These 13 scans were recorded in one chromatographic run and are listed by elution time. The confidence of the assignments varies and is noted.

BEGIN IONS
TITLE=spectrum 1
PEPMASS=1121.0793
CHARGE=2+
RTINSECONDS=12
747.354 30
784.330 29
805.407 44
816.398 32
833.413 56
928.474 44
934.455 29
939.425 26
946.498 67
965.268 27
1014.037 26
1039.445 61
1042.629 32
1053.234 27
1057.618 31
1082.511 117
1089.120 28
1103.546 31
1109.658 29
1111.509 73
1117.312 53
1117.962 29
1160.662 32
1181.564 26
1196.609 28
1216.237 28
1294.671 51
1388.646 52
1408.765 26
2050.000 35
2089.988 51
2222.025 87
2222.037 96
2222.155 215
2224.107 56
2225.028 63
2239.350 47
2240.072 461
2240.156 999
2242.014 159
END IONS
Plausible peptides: {"QSYGGLNIIVLGSGNTYIENK picked at isotope +1": "60%"}
Measured neutral mass: 2240.144 Da (M+1 peak)
Assignments: b8-NH3 (816.40), b8 (833.41), b9-H2O (928.47), b9 (946.50), y10 (1082.51), y12 (1294.67), precursor (2240.16)

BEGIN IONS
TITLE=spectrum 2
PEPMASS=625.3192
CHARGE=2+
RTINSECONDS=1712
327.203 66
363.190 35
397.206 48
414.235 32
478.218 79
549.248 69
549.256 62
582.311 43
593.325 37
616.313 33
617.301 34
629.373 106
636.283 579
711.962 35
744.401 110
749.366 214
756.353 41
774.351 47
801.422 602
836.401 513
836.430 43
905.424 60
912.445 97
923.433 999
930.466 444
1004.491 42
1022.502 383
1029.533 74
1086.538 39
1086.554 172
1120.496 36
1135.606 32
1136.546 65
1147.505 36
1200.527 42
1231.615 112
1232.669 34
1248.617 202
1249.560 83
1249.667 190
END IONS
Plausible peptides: {"LNVSSISADDTK": "99%"}
Measured neutral mass: 1248.624 Da
Assignments: b3 (327.20), y3 (363.19), b4-NH3 (397.21), b4 (414.24), y4 (478.22), y5 (549.25), precursor-H2O(2+) (616.31), y6 (636.28), y7 (749.37), y8 (836.40), y9-H2O (905.42), y9 (923.43), y10-H2O (1004.49), y10 (1022.50), y11 (1136.55)

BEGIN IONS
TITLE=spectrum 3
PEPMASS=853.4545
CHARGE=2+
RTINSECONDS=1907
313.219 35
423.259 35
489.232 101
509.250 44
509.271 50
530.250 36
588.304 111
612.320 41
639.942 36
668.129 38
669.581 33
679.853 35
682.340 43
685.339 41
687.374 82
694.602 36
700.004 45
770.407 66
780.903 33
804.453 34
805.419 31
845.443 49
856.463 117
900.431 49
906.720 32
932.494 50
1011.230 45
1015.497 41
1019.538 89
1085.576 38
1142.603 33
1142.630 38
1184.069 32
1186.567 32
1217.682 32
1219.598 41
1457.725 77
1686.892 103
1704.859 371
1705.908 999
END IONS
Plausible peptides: {"VPYEVVSGAN[Deamidated]DTVKVK": "45%"}
Measured neutral mass: 1704.894 Da
Assignments: b4 (489.23), b5 (588.30), b6 (687.37), y7 (804.45), y9 (932.49), y10 (1019.54), y12 (1217.68), precursor (1705.91)

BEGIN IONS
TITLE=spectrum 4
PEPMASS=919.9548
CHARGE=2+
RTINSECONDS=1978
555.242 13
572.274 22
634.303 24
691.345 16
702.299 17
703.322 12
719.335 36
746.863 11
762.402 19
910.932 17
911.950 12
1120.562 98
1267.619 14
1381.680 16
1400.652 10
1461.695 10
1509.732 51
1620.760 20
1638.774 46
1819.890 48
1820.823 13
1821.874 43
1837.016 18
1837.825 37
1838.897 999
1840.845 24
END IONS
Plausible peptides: {"SLQ[Deamidated]QNFPNFKQEETK": "95%"}
Measured neutral mass: 1837.895 Da
Assignments: b5-NH3 (555.24), b5 (572.27), y5 (634.30), y11(2+) (691.35), b6-NH3 (702.30), b6 (719.34), y12-NH3(2+) (746.86), y6 (762.40), precursor-H2O(2+) (910.93), y9 (1120.56), y10 (1267.62), y11 (1381.68), y12 (1509.73), y13-H2O (1620.76), y13 (1638.77), precursor (1838.90)

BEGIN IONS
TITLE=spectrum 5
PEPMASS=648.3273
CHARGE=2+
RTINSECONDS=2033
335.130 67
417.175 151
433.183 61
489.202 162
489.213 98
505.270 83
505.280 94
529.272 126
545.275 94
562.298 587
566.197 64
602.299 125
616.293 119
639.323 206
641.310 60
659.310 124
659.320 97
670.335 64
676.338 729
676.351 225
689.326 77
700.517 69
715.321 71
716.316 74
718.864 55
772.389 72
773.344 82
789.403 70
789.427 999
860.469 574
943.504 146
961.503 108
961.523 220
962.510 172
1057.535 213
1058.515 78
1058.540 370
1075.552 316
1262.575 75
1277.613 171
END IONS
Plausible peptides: {"GYNTAINGPFNK": "99%"}
Measured neutral mass: 1294.640 Da
Assignments: b3 (335.13), b5-H2O (489.21), y4 (505.28), y10-H2O(2+) (529.27), y5-NH3 (545.28), y5 (562.30), b6-H2O (602.30), precursor-H2O(2+) (639.32), y6-NH3 (659.31), y6 (676.34), y7-NH3 (772.39), b8-H2O (773.34), y7 (789.43), y8 (860.47), y9-H2O (943.50), y9 (961.50), y10-H2O (1057.54), y10-NH3 (1058.52), y10 (1075.55)

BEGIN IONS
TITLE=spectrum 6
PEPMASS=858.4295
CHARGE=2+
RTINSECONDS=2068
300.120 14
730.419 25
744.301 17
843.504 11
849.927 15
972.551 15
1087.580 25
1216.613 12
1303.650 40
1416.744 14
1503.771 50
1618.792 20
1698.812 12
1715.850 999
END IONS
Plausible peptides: {"PDSISEDEINEALRK": "99%"}
Measured neutral mass: 1714.844 Da
Assignments: b3 (300.12), y6 (730.42), b7 (744.30), y7 (843.50), precursor-NH3(2+) (849.93), y8 (972.55), y9 (1087.58), y10 (1216.61), y11 (1303.65), y12 (1416.74), y13 (1503.77), y14 (1618.79), precursor (1715.85)

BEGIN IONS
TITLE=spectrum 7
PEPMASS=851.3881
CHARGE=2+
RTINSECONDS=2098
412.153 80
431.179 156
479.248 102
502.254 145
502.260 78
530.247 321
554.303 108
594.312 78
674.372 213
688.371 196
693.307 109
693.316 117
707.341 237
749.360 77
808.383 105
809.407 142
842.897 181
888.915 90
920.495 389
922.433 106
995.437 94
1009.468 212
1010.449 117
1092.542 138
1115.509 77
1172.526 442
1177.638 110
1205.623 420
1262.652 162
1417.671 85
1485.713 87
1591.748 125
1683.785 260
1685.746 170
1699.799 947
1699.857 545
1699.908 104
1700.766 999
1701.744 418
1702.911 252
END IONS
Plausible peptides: {"N[Deamidated]SIDVYSNTPMTGSSK": "85%"}
Measured neutral mass: 1700.762 Da
Assignments: b4 (431.18), y5 (479.25), a5 (502.25), b5 (530.25), b6 (693.31), y7 (707.34), y8 (808.38), y9 (922.43), b9 (995.44), y10 (1009.47), y11 (1172.53)

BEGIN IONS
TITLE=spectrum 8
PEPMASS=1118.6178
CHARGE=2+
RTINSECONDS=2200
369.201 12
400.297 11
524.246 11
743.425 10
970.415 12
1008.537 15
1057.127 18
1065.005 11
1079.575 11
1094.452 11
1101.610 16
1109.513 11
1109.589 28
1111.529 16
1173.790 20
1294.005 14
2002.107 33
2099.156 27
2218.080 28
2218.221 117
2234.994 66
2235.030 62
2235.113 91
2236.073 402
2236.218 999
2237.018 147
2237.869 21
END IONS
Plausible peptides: {"HPIKHQGLPQ[Deamidated]EVLNENLLR": "15%", "HPIKHQ[Deamidated]GLPQEVLNENLLR": "15%", "HPIKHQGLPQEVLNEN[Deamidated]LLR": "10%", "QILM[Oxidation]RINEITKEVNDIYK": "5%"}
Measured neutral mass: 2235.221 Da
Assignments for the leading candidate: precursor-H2O(2+) (1109.59), y17 (2002.11), y18 (2099.16), precursor (2236.22)

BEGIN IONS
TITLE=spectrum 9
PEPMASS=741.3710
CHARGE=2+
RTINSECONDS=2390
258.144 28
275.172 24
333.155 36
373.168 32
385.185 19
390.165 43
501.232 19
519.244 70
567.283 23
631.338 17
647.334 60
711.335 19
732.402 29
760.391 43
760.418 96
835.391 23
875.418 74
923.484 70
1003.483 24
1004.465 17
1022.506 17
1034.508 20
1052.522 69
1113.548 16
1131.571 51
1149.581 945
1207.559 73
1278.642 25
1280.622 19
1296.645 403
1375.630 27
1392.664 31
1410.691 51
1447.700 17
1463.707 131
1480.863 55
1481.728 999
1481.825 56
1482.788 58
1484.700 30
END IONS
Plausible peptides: {"ANFPEYLKEDQK": "99%"}
Measured neutral mass: 1480.727 Da
Assignments: y2-NH3 (258.14), y2 (275.17), b3 (333.16), y3-NH3 (373.17), int PEY (390.17), y4-H2O (501.23), y4 (519.24), y5 (647.33), int PEYLKE (760.39), y6 (760.42), b7 (835.39), y7 (923.48), y8-H2O (1034.51), y8 (1052.52), y9-H2O (1131.57), y9 (1149.58), b10 (1207.56), y10-H2O (1278.64), y10 (1296.65), y11-H2O (1392.66), y11 (1410.69), precursor (1481.73)

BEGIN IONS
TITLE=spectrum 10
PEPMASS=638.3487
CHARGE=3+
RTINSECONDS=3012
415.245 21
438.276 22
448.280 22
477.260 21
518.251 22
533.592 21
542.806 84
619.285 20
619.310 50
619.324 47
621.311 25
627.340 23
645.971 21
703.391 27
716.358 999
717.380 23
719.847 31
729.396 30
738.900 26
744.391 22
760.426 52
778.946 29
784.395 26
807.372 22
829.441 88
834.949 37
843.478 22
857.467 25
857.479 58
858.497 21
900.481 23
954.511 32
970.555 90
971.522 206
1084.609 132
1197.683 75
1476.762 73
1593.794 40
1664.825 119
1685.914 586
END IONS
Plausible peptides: {"INPIKFQ[Deamidated]EILPTDIDR": "75%", "IN[Deamidated]PIKFQEILPTDIDR": "20%"}
These differ only in where the modification sits.
Measured neutral mass: 1912.024 Da
Assignments for the leading candidate: b4 (438.28), b8-H2O(2+) (477.26), y4 (518.25), b9(2+) (542.81), y5 (619.31), y6 (716.36), int PIKFQ[Deamidated]E (744.39), y7 (829.44), y14-NH3(2+) (834.95), y15(2+) (900.48), b8 (971.52), b9 (1084.61), b10 (1197.68), y14 (1685.91)

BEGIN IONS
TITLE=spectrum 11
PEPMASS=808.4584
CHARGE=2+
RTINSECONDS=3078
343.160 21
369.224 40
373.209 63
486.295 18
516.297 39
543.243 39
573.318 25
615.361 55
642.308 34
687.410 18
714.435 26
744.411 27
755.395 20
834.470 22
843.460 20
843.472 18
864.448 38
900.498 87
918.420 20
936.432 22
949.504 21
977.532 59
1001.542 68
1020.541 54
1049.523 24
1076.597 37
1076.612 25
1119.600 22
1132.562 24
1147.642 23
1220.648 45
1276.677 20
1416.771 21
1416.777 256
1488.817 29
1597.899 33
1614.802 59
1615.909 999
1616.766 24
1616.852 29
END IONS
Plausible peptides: {"KAPVTVAN[Deamidated]FIGLAEGK": "85%"}
Measured neutral mass: 1614.902 Da
Assignments: y7 (687.41), y15(2+) (744.41), y8 (834.47), y9 (949.50), y10 (1020.54), y11 (1119.60), y12 (1220.65), y14 (1416.77), precursor (1615.91)

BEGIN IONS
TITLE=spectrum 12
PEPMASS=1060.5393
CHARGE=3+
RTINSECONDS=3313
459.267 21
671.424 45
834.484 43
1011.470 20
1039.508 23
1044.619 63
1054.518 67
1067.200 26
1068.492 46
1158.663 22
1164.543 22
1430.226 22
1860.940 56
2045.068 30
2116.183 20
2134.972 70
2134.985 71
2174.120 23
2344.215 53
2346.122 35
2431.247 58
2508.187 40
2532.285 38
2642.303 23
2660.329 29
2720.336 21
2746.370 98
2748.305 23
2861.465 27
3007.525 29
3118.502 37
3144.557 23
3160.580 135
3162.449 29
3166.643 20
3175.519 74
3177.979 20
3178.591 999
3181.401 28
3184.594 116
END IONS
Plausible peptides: {"GNFLSQ[Deamidated]TSGIEAIKENDSENPIYLVNLGR": "35%", "GN[Deamidated]FLSQTSGIEAIKENDSENPIYLVNLGR": "30%", "GNFLSQTSGIEAIKENDSENPIYLVNLGR picked at isotope +1": "20%"}
Measured neutral mass: 3178.596 Da
Assignments for the leading candidate: y4 (459.27), y6 (671.42), y7 (834.48), b19(2+) (1011.47), y9 (1044.62), b20(2+) (1068.49), y10 (1158.66), b22-H2O(2+) (1164.54), y16 (1860.94), y18 (2045.07), y19 (2174.12), y21 (2344.22), b22 (2346.12), y22 (2431.25), y23 (2532.29), y26 (2861.47)

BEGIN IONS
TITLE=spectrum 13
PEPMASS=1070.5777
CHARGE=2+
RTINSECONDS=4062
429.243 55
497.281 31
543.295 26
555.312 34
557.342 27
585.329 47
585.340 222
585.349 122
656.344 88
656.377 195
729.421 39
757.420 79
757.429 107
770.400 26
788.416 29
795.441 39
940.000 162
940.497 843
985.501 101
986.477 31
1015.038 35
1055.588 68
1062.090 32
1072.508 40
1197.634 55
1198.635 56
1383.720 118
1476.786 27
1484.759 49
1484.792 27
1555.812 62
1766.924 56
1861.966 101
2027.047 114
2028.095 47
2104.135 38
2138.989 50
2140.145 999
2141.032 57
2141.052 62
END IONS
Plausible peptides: {"IFPAGVATGQLVTDIFQ[Deamidated]YAK": "20%", "IFPAGVATGQ[Deamidated]LVTDIFQYAK": "10%"}
These differ only in where the modification sits.
Measured neutral mass: 2139.141 Da
Assignments for the leading candidate: b4 (429.24), a6 (557.34), b6 (585.34), b7 (656.38), b8 (757.42), y6 (770.40), y18(2+) (940.50), y8 (986.48), b11 (1055.59), y10 (1198.64), y12 (1383.72), y13 (1484.76), y14 (1555.81), y18-H2O (1861.97), y19 (2027.05), precursor (2140.15)

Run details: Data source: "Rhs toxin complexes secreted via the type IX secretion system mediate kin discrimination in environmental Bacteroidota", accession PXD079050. The sample material stems from Chryseobacterium nematophagum. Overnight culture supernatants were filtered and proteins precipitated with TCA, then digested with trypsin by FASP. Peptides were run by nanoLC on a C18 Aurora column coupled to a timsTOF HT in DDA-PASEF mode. Sample details: material: culture supernatant (secreted proteins); time: overnight culture; extract: TCA precipitation. Protein cleavage by trypsin. What were the spectra measured on? timsTOF HT.